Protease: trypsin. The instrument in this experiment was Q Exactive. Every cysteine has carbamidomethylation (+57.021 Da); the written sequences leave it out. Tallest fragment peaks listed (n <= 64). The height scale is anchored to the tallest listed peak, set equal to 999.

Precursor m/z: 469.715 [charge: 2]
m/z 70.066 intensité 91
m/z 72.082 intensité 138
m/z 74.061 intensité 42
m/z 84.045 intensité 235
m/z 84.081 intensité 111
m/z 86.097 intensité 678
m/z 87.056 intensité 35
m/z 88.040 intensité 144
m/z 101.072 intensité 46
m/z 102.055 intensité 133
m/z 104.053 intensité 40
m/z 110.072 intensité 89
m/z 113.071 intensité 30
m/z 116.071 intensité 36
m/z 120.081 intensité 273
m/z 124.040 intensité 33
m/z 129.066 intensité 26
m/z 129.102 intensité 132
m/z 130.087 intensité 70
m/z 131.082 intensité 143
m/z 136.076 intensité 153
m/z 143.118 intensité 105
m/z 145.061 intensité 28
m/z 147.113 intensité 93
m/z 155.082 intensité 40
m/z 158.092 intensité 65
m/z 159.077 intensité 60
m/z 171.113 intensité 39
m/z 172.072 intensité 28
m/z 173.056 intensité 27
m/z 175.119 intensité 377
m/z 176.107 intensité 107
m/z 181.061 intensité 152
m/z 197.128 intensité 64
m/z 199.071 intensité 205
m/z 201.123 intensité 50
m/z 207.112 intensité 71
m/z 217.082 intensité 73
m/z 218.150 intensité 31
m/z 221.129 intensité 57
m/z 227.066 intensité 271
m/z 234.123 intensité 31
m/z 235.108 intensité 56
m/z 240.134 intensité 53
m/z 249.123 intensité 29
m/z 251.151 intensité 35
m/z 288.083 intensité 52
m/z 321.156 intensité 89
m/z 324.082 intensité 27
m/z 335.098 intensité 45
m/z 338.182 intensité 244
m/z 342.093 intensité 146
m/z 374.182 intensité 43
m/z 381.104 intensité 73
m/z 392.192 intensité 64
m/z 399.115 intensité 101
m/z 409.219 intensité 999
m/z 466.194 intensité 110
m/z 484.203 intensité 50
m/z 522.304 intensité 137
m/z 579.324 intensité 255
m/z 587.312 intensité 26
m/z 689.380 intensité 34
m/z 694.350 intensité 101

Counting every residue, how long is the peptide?
Its length is 8 residues.

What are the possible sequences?
EDDGIAYR, 99%

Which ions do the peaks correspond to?
y1 (175.119); y2 (338.182); y3 (409.219); y4 (522.304); y5 (579.324); y6 (694.350); y1-NH3 (158.092); y2-NH3 (321.156); y3-NH3 (392.192); b2-H2O (227.066); b3-H2O (342.093); b4-H2O (399.115); a1 (102.055); a2 (217.082); internal GI-CO (143.118); internal DG-CO (145.061); internal GI (171.113); internal DG (173.056); internal AY-CO (207.112); internal AY (235.108); internal DDG (288.083); E-H2O immonium (84.045); L/I immonium (86.097); D immonium (88.040); Y immonium (136.076)

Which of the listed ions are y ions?
y1, y2, y3, y4, y5 and y6.

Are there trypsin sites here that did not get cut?
Missed cleavages: none.

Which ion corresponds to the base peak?
The peak at m/z 409.219 is assigned to y3, which represents the last 3 residues (AYR), charge 1+.